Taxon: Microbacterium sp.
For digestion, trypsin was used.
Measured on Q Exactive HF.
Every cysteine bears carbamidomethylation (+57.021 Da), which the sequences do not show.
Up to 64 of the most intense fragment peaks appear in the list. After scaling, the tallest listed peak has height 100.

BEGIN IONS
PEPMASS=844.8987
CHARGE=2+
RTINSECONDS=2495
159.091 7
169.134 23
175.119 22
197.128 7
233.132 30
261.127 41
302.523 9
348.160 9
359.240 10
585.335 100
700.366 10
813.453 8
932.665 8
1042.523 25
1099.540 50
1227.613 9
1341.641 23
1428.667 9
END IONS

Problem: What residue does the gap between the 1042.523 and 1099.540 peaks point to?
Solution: The residue matching the gap of 57.017 is glycine (G), residue mass 57.021.

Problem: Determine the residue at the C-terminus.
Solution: Arginine [R].

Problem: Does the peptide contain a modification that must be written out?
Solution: Yes, modified as follows: oxidation on M1.

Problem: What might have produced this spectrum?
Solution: M[+15.9949]LSNQGGGDIDPEALR, probability 0.99

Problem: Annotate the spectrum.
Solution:
  175.119 y1
  359.240 y3
  585.335 y5
  700.366 y6
  813.453 y7
  1042.523 y10
  1099.540 y11
  1227.613 y12
  1341.641 y13
  1428.667 y14
  261.127 b2
  348.160 b3
  197.128 b2-CH4SO
  233.132 a2

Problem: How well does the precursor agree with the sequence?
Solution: The error is -0.4 ppm relative to the theoretical m/z of 844.8991.

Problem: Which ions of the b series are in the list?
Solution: b2 and b3.